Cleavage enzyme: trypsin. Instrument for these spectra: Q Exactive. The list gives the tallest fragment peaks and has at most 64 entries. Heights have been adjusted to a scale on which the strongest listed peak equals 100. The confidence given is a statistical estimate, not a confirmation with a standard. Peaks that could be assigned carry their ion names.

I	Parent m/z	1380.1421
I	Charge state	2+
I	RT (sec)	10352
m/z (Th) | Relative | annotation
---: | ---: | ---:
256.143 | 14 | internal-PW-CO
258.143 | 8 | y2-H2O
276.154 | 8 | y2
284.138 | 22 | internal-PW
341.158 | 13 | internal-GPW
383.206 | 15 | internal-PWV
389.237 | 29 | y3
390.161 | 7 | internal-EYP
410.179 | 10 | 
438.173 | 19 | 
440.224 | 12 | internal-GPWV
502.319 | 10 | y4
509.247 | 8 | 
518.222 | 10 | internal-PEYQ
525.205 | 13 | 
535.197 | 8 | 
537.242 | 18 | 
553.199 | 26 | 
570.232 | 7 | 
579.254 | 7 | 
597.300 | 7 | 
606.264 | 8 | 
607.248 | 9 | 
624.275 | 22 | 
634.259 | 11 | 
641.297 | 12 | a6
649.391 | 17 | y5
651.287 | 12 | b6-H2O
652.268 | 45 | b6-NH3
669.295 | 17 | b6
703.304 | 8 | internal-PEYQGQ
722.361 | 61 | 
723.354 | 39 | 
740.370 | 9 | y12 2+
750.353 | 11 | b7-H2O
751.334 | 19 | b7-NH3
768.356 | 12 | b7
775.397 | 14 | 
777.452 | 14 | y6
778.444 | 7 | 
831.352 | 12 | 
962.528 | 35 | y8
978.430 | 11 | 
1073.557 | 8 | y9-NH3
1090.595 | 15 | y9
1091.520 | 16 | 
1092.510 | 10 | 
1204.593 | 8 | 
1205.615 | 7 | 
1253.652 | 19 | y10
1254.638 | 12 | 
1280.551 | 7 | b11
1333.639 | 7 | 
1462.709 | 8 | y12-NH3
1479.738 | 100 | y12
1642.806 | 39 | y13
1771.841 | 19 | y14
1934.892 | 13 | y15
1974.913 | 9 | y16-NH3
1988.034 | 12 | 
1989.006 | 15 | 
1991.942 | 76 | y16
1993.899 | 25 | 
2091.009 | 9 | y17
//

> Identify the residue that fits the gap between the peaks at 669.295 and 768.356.
Between the peaks lies a gap of 99.061, matching valine (V), for which the residue mass is 99.068.

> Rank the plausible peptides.
VDNGPWVGYEYPEYQGQQFILEK
Certainty: probable

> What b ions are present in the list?
b6, b7 and b11.